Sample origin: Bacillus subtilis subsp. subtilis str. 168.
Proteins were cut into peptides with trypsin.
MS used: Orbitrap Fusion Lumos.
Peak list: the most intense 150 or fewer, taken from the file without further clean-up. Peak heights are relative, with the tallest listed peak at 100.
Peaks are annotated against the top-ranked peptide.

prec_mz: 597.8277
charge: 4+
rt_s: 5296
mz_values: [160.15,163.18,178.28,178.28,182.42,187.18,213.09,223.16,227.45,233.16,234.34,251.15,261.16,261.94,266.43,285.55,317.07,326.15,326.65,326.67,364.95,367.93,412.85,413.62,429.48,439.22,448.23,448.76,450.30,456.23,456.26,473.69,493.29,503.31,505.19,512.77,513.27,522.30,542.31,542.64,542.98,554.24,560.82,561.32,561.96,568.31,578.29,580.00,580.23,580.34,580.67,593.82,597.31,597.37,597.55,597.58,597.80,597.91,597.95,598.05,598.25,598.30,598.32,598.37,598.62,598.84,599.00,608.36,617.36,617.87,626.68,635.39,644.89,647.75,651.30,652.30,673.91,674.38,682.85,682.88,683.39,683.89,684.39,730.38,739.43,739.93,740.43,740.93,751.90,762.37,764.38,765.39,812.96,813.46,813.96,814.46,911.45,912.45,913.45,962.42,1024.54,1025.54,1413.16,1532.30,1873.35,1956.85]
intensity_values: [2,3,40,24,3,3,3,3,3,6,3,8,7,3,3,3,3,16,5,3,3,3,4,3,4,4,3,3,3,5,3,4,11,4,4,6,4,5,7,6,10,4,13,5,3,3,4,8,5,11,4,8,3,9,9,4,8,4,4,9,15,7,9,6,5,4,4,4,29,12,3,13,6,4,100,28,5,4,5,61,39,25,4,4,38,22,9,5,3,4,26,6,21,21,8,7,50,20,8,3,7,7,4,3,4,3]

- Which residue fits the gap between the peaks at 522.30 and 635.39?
  The difference is 113.09, which corresponds to leucine or isoleucine (L/I), residue mass 113.08.

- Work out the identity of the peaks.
  y3 (439.22) | y4 (554.24) | y5 (651.30) | y5 2+ (326.15) | y6 (764.38) | y7 (911.45) | y7 2+ (456.23) | y8 (1024.54) | y8 2+ (512.77) | y9 2+ (578.29) | b2 (251.15) | b5 (522.30) | b6 (635.39) | b9 2+ (503.31) | b10 2+ (560.82) | b11 2+ (617.36) | b12 2+ (682.88) | b13 2+ (739.43) | b13 3+ (493.29) | b14 2+ (812.96) | b14 3+ (542.31) | b15 3+ (580.00) | b11-H2O 2+ (608.36) | b12-NH3 2+ (674.38) | a2 (223.16) | int(PD) (213.09) | int(IF-CO) (233.16) | int(IF) (261.16) | int(PDYE) (505.19) | y5 2+ iso1 (326.65) | y8 2+ iso1 (513.27) | b14 3+ iso1 (542.64) | b14 3+ iso2 (542.98) | b10 2+ iso1 (561.32) | b15 3+ iso1 (580.34) | b15 3+ iso2 (580.67) | b11 2+ iso1 (617.87) | y5 iso1 (652.30) | b12 2+ iso1 (683.39) | b12 2+ iso2 (683.89) | b12 2+ iso3 (684.39) | b13 2+ iso1 (739.93) | b13 2+ iso2 (740.43) | b13 2+ iso3 (740.93) | y6 iso1 (765.39) | b14 2+ iso1 (813.46) | b14 2+ iso2 (813.96) | b14 2+ iso3 (814.46) | y7 iso1 (912.45) | y7 iso2 (913.45) | y8 iso1 (1025.54)

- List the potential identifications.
  HLTGIIKLEDLMIFLPDYEK, 99%

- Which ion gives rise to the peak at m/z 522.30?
  The m/z 522.30 peak is b5, meaning the first 5 residues (HLTGI), charge 1+.

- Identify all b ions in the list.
  b2, b5, b6, b9, b10, b11, b12, b13, b14 and b15.

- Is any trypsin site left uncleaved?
  The peptide has 1, after K7.